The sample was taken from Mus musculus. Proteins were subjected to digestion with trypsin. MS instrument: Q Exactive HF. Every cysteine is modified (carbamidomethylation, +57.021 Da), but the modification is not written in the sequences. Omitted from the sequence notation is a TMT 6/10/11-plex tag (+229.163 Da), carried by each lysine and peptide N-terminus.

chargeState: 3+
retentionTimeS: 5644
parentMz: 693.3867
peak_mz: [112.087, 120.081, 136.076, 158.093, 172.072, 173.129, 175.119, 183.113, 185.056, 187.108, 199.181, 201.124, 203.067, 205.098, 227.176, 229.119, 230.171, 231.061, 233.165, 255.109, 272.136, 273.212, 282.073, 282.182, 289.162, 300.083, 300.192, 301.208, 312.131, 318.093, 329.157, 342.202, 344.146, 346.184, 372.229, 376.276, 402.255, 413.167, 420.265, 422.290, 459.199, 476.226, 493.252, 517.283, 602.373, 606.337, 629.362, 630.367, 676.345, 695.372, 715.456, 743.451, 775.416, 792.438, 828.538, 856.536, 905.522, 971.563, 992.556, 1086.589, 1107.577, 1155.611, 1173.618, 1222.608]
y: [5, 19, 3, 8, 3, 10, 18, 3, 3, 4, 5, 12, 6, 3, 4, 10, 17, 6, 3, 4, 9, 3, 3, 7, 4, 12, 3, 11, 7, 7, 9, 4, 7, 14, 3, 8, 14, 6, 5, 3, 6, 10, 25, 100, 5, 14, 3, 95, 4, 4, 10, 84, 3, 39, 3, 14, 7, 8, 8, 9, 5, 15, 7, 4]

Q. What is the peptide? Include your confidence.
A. ATDLLLDDSLVSLFGNR
ID confidence: firm, 99%
Also possible: none in contention

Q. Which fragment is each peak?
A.
immonium R-NH3	112.087
immonium F	120.081
y1-NH3	158.093
int. GN	172.072
int. SL-CO	173.129
y1	175.119
int. SL-H2O	183.113
int. DS-H2O	185.056
int. VS	187.108
int. LL-CO	199.181
int. SL	201.124
int. DS	203.067
int. FG	205.098
int. LL	227.176
int. DL	229.119
intact tag	230.171
int. DD	231.061
y2-NH3	272.136
a1	273.212
int. SLV-H2O	282.182
y2	289.162
int. DDS-H2O	300.083
int. SLV	300.192
b1	301.208
int. DDS	318.093
y3-NH3	329.157
int. DLL	342.202
int. LDD	344.146
y3	346.184
b2	402.255
y4-NH3	476.226
y4	493.252
b3	517.283
a4	602.373
y5	606.337
b4	630.367
y6-NH3	676.345
a5	715.456
b5	743.451
y7-NH3	775.416
y7	792.438
a6	828.538
b6	856.536
y8	905.522
b7	971.563
y9	992.556
b8	1086.589
y10	1107.577
b9-H2O	1155.611
b9	1173.618
y11	1222.608

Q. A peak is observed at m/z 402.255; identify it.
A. For m/z 402.255, the assignment is b2: the first 2 residues (AT), charge 1+.

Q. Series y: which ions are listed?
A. y1, y2, y3, y4, y5, y7, y8, y9, y10 and y11.

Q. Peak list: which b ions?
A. b1, b2, b3, b4, b5, b6, b7, b8 and b9.

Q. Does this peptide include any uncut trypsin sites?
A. None.